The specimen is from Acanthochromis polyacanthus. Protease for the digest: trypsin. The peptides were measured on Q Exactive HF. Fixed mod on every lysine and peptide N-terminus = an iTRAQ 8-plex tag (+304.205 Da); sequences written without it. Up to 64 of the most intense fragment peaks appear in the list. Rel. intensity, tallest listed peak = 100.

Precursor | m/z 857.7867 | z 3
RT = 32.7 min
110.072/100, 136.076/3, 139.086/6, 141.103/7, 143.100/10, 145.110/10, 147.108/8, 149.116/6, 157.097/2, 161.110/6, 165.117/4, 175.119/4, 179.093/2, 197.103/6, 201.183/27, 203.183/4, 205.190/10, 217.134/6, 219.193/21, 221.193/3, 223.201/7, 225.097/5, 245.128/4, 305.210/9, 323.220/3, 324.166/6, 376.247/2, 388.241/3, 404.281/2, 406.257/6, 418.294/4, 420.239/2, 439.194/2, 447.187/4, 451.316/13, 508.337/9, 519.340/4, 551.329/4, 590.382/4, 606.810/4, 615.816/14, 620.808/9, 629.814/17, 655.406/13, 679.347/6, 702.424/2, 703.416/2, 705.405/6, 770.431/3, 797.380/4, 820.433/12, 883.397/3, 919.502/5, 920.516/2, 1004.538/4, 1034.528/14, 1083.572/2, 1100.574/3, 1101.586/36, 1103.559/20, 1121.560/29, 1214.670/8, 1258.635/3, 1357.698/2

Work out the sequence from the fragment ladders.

Precursor record: m/z 857.7867 | charge 3+ | neutral mass 2570.338 Da.

Stepping through the y ions from the C-terminus, beginning from water plus a proton (19.018):
y1 451.316: +432.298 = K(+304.21)
y2 508.337: +57.021 = G
y3 655.406: +147.069 = F
y4 770.431: +115.025 = D
y6 1004.538: +234.107 = possibly A + Y, or F + S, or H + P
y7 1101.586: +97.048 = P
y8 1214.670: +113.084 = L/I
Delta (MH+ - last y): 1356.68 = an open gap

b series (read from the N-terminus; start 1.007, a proton):
b1 406.257: +405.250 = T with the terminal +304.21
b2 519.340: +113.083 = L/I
b3 590.382: +71.042 = A
b4 705.405: +115.023 = D
b5 820.433: +115.028 = D
b6 919.502: +99.069 = V
b7 1034.528: +115.026 = D
b8 1121.560: +87.032 = S
b10 1357.698: +236.138 = possibly H + V

From these steps alone: TLADDVDS(236.138 Da)LP(234.107 Da)DFGK. Read L as L or I.

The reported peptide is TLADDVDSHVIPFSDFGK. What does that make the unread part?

HV accounts for the 236.138 gap (calc. 236.127).
FS accounts for the 234.107 gap (calc. 234.100).
Peptide mass: 2570.348 Da (calculated).

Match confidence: 0.99
Interpreted peaks: 110.072 (H immonium) | 197.103 (internal-SH-CO) | 217.134 (internal-PF-CO) | 225.097 (internal-SH) | 245.128 (internal-PF) | 305.210 (cleaved tag) | 324.166 (internal-SHV) | 406.257 (b1) | 439.194 (internal-VDSH) | 447.187 (internal-PFSD) | 451.316 (y1) | 508.337 (y2) | 519.340 (b2) | 590.382 (b3) | 620.808 (b9-H2O^2) | 629.814 (b9^2) | 655.406 (y3) | 679.347 (b10^2) | 705.405 (b4) | 770.431 (y4) | 820.433 (b5) | 919.502 (b6) | 1004.538 (y6) | 1034.528 (b7) | 1101.586 (y7) | 1103.559 (b8-H2O) | 1121.560 (b8) | 1214.670 (y8) | 1357.698 (b10)